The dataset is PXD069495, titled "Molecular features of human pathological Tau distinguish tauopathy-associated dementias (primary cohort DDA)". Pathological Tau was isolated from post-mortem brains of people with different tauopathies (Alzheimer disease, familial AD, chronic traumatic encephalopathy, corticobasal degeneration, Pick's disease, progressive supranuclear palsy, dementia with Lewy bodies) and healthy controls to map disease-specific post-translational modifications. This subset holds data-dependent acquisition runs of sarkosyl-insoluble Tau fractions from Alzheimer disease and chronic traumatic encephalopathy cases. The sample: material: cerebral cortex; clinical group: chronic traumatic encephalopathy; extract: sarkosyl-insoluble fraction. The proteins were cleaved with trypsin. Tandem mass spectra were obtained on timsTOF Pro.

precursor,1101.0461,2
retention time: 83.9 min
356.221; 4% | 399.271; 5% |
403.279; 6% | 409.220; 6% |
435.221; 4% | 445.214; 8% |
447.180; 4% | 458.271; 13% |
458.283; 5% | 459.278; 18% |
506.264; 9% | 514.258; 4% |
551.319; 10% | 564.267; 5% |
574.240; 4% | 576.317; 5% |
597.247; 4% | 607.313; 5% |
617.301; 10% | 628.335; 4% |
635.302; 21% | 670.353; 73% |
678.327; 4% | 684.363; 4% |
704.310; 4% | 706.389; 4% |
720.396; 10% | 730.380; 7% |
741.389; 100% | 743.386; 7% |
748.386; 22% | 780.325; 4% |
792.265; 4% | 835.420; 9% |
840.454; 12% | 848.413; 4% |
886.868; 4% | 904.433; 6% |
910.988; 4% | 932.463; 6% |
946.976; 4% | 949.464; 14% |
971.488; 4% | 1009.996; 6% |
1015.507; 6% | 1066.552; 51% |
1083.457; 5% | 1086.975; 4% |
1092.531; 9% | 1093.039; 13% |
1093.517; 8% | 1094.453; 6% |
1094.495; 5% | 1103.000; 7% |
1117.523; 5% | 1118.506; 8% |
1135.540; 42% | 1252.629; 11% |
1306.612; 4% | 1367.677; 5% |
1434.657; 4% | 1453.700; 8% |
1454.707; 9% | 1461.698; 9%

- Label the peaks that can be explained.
  435.221	internal-TGYL
458.271	y4
506.264	b5
635.302	b6
670.353	y6
720.396	a7
730.380	b7-H2O
741.389	y7
748.386	b7
835.420	b8
840.454	y8
848.413	y15++
949.464	b9
1066.552	y10
1092.531	parent-NH3++
1093.039	parent-NH3++ iso1
1117.523	b10-H2O
1118.506	b10-NH3
1135.540	b10
1252.629	y11
1453.700	y13
1454.707	y13 iso1

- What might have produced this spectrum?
  ATGYLELSNWPEVAPDPSVR
ID confidence: 99%